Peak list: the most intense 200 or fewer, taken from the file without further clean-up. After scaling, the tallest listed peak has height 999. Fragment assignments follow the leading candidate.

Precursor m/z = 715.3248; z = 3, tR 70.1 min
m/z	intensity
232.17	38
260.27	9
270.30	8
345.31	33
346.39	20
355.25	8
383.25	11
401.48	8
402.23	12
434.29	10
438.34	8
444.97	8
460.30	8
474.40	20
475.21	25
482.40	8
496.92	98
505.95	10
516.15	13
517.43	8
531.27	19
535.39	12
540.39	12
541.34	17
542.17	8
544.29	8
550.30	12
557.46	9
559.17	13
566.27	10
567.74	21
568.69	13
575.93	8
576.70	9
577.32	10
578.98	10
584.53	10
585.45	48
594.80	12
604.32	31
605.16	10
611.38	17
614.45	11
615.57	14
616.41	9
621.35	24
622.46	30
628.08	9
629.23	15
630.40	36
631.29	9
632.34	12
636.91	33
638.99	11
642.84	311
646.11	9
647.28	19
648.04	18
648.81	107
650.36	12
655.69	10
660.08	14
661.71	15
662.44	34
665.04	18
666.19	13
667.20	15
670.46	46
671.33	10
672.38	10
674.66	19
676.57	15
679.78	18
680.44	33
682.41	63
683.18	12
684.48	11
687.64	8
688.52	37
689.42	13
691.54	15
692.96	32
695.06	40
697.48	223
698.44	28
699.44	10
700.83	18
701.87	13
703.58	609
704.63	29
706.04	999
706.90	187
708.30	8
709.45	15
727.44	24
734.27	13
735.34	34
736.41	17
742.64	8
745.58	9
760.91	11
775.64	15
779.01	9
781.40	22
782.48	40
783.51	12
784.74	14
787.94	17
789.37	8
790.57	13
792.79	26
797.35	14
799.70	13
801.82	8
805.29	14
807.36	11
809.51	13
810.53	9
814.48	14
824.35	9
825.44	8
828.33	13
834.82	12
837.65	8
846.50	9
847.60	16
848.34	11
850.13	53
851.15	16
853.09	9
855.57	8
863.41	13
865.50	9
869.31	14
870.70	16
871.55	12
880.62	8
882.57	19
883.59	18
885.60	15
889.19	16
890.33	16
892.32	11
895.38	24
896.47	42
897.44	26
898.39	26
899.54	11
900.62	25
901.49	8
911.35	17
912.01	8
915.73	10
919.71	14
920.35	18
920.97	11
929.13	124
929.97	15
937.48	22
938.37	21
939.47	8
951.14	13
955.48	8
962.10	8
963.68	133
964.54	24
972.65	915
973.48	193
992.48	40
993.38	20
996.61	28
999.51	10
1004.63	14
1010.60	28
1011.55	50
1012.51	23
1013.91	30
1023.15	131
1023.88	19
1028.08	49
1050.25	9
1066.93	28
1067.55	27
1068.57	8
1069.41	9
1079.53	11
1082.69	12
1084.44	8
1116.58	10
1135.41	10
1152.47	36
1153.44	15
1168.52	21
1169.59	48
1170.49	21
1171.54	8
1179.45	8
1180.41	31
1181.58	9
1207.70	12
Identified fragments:
345.31: b4
496.92: y8^2+
604.32: y10^2+
642.84: y17-H2O^3+
648.81: y17^3+
735.34: y12^2+
792.79: y13^2+
850.13: y14^2+
895.38: y7
900.62: y15^2+
929.13: y16^2+
937.48: b9
963.68: y17-H2O^2+
972.65: y17^2+
992.48: y8
993.38: y8 isotope
1023.15: y18^2+
1152.47: b11
1153.44: b11 isotope
Best match: VTSGTNDFDKSPWC[Propionamide]TETGK (70%)
Measured neutral mass: 2142.953 Da

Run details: The biological material was derived from Magallana gigas. Experimental condition: material: gill mitochondria; extract: phosphoprotein-enriched mitochondrial proteins. Proteins were digested with trypsin. Fragmentation was carried out by CID. Fragment m/z values are accurate only to about 0.5.